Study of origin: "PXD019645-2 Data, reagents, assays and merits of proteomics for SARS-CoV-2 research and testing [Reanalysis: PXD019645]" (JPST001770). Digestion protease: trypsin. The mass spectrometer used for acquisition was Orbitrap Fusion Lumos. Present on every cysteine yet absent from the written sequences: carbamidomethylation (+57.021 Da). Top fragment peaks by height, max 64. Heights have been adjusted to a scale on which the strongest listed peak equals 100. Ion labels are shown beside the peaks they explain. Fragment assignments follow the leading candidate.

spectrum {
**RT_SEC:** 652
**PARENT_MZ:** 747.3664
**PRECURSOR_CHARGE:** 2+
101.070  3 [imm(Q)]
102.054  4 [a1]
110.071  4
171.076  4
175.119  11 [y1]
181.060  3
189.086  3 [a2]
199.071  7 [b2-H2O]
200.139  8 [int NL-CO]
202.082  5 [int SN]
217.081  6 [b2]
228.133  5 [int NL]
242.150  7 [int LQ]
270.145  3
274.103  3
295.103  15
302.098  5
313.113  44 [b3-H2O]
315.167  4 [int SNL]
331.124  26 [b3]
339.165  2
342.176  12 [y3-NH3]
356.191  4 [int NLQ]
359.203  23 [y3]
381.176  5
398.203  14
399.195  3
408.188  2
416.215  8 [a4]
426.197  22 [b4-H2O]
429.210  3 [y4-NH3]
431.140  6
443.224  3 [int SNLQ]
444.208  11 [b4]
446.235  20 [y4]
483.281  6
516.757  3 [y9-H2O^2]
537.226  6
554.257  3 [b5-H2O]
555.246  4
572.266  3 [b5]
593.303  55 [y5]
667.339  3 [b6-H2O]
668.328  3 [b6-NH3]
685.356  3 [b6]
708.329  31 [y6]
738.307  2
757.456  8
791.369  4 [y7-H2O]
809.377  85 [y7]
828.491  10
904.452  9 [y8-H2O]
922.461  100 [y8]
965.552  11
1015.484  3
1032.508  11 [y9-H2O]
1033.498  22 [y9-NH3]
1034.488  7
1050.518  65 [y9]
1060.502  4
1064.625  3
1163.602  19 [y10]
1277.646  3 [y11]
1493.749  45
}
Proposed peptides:
#1 ESNLQLTDFSPSR 99%
Molecular formula: C63H100N18O24
Theoretical neutral mass: 1492.7158 Da
Explained intensity: 79%
Cleavages seen: 10 of 12
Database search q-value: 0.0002